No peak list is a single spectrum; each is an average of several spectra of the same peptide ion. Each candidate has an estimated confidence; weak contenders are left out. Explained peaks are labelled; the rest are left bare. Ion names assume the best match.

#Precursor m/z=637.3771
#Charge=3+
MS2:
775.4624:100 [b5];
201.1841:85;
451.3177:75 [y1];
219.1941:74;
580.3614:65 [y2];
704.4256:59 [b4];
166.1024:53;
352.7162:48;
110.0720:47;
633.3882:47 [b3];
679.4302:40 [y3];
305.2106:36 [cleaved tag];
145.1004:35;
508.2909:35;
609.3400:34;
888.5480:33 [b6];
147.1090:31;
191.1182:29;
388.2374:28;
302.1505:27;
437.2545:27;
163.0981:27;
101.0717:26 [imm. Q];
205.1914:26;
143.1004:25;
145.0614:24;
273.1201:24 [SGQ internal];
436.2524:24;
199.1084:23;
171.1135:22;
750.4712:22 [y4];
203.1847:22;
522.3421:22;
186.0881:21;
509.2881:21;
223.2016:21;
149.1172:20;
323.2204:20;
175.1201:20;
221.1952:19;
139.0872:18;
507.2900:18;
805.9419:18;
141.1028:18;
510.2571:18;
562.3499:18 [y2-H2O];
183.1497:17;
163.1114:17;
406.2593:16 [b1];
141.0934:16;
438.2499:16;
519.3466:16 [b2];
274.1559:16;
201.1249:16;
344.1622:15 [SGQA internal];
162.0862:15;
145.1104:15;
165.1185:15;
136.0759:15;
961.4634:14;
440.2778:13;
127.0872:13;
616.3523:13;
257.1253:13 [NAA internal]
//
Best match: (+304.21)-TLNAALSGQAVEK(+304.21) (prob. 99%)
PTMs: an iTRAQ 8-plex tag on the N-terminus and an iTRAQ 8-plex tag on K13; Matched intensity: 33%; Stretches of unproven order: S7-Q9

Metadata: Sampled organism(s): Escherichia coli. MS/MS fragmentation: HCD.